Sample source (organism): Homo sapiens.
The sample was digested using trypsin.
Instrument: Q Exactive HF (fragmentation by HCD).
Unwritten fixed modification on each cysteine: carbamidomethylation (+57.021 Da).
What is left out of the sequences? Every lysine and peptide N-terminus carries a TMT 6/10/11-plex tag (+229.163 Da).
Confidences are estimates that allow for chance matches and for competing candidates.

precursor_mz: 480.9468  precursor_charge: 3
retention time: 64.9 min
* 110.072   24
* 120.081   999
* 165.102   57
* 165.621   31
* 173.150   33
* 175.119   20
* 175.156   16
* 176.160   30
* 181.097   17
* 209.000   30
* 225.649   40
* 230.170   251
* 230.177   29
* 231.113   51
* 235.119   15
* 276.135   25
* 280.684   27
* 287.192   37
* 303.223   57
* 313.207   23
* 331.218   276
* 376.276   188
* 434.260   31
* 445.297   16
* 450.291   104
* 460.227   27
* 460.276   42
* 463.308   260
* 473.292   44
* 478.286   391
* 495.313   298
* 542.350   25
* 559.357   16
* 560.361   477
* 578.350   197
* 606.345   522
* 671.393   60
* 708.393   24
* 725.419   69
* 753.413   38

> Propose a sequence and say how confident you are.
TFQFQPSK
Match probability: 0.99
Not ruled out: none

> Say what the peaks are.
{"y1 +K": 376.276, "y2 +S": 463.308, "y3 +P": 560.361, "y3++": 280.684, "b1 +T": 331.218, "b2 +F": 478.286, "b3 +Q": 606.345, "b4 +F": 753.413, "y2-H2O": 445.297, "y3-H2O": 542.350, "y4-NH3": 671.393, "b2-H2O": 460.276, "a1": 303.223, "a2": 450.291, "a3": 578.350, "a4": 725.419, "FQ internal": 276.135, "immonium F": 120.081, "tag ion": 230.170}

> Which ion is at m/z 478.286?
m/z 478.286 corresponds to b2, i.e. the first 2 residues (TF), charge 1+.

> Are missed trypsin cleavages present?
None present.

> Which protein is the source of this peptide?
Scavenger receptor class B member 1 (SCARB1, Q8WTV0), residues 118 to 125.

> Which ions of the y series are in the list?
y1, y2 and y3.